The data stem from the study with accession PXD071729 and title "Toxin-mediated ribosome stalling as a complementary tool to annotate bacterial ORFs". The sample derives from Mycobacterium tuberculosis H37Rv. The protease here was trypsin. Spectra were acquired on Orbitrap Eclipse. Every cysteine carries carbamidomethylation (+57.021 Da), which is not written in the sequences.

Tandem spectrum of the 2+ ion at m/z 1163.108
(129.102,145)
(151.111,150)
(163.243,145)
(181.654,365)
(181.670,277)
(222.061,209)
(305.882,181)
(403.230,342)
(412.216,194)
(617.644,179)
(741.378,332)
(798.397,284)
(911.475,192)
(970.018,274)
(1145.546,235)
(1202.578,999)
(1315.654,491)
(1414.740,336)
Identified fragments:
m/z 129.102: y1-H2O
m/z 403.230: y4
m/z 412.216: internal PGSLG
m/z 741.378: b8
m/z 798.397: b9
m/z 911.475: b10
m/z 970.018: y21++
m/z 1145.546: y12
m/z 1202.578: y13
m/z 1315.654: y14
m/z 1414.740: y15
Leading candidate: TVADPGSLGIVLGGSGNGEQIAANK (0.90)
Chemical formula: C98H165N29O36
Backbone bonds with an ion: 8 of 24
Source protein: Ribose-5-phosphate isomerase B (rpiB, P9WKD7)
Observed mass: 2324.201 Da